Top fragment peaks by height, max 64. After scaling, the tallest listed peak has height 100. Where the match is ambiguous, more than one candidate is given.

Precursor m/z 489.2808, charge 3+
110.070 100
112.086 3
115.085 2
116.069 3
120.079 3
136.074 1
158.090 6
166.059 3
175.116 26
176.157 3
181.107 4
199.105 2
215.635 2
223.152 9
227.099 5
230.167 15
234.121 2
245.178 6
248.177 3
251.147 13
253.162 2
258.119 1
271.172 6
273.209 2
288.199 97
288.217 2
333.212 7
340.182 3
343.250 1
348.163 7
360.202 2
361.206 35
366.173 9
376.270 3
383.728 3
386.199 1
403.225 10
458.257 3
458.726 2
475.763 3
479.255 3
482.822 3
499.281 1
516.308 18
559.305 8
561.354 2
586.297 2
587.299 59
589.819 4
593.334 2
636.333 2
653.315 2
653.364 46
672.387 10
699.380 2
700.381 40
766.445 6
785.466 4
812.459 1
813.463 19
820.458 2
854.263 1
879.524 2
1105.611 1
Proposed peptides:
#1 [TMT6plex]-MPELLHLDLR: 99%
PTMs: a TMT 6/10/11-plex tag on the N-terminus
Error: -8.2 ppm
Intensity explained: 89%
Backbone bonds with an ion: 9 of 9
Protein's organism: Nematostella vectensis
Observed mass: 1464.821 Da
Annotated peaks: y1 = 175.12, y2 = 288.20, y3 = 403.23, y4 = 516.31, y5 = 653.36, y6 = 766.45, y6^2 = 383.73, y7 = 879.52, b1 = 361.21, b2 = 458.26, b3 = 587.30, b4 = 700.38, b5 = 813.46, b6^2 = 475.76, b8^2 = 589.82, y1-NH3 = 158.09, y2-NH3 = 271.17, y3-NH3 = 386.20, y4-NH3 = 499.28, y5-NH3 = 636.33, a1 = 333.21, a3 = 559.31, a4 = 672.39, a5 = 785.47, int PE-CO = 199.11, int LH-CO = 223.15, int PE = 227.10, int LH = 251.15, int PEL = 340.18, int HLD = 366.17, int LHLD = 479.26, immonium H = 110.07, immonium R-NH3 = 112.09, cleaved tag = 230.17

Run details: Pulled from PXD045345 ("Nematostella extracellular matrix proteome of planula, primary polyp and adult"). Species of origin: Nematostella vectensis. Sample conditions: material: decellularized mesoglea (extracellular matrix). Cleaved with trypsin. Acquired on Q Exactive.